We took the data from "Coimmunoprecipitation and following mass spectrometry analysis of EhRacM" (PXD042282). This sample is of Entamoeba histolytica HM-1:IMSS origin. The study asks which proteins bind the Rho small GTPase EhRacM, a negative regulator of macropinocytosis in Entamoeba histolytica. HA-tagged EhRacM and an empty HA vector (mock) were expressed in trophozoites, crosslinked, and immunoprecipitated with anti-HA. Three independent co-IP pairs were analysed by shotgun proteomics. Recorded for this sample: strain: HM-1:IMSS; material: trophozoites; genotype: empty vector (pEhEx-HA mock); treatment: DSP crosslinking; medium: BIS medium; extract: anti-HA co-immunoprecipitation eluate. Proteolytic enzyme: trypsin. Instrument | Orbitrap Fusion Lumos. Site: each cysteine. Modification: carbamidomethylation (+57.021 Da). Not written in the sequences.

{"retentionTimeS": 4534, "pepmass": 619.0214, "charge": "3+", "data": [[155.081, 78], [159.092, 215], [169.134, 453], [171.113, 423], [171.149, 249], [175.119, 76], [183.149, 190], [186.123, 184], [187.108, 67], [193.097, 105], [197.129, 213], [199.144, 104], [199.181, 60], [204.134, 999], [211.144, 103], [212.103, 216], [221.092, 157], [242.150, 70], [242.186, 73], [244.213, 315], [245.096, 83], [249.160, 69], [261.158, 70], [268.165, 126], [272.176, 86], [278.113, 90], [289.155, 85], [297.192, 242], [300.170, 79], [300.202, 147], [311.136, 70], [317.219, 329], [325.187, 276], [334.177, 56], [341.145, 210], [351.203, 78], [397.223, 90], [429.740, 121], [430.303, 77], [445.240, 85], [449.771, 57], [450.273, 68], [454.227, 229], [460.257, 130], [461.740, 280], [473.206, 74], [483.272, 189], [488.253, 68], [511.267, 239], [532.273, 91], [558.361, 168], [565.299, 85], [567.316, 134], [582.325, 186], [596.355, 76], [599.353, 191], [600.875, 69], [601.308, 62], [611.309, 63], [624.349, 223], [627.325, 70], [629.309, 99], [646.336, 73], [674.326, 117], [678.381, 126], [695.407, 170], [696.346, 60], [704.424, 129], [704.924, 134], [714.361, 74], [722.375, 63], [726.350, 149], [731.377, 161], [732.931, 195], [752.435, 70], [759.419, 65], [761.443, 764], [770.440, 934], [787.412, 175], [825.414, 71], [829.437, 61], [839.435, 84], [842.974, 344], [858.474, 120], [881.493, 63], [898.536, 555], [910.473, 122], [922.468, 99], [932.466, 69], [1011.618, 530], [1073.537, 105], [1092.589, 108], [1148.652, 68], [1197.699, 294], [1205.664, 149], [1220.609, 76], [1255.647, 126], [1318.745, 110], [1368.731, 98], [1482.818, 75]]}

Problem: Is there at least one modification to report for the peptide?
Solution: No reportable modification.

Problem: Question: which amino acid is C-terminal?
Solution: Lysine, i.e. K.

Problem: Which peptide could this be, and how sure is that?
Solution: {"GLYGGPLWLKPDQIIGK": "99%"}

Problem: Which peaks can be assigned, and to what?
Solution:
internal GP: 155.081
immonium W: 159.092
b2: 171.113
internal PL-CO: 183.149
y2-H2O: 186.123
y2-NH3: 187.108
internal YG-CO: 193.097
y2: 204.134
internal PL: 211.144
internal GGP: 212.103
internal YG: 221.092
internal QI: 242.150
internal LK: 242.186
internal GPL: 268.165
internal LW-CO: 272.176
internal YGG: 278.113
internal LW: 300.170
y3: 317.219
internal GGPL: 325.187
b3: 334.177
internal PDQ: 341.145
internal PLW: 397.223
y4: 430.303
y8++: 449.771
internal PDQI: 454.227
y5: 558.361
internal PDQII: 567.316
y10++: 599.353
y12++: 704.424
y12++ 13C: 704.924
y13++: 732.931
y7-H2O: 752.435
y14++: 761.443
y7: 770.440
y15++: 842.974
y8: 898.536
y9: 1011.618
y10: 1197.699
Probably co-isolated: VVPVAGLFYAIGHSPNSK (3+, m/z 619.34): b2 199.144, y4 445.240, y5 532.273, y7 726.350, y8 839.435, y9 910.473, y10 1073.537, y11 1220.609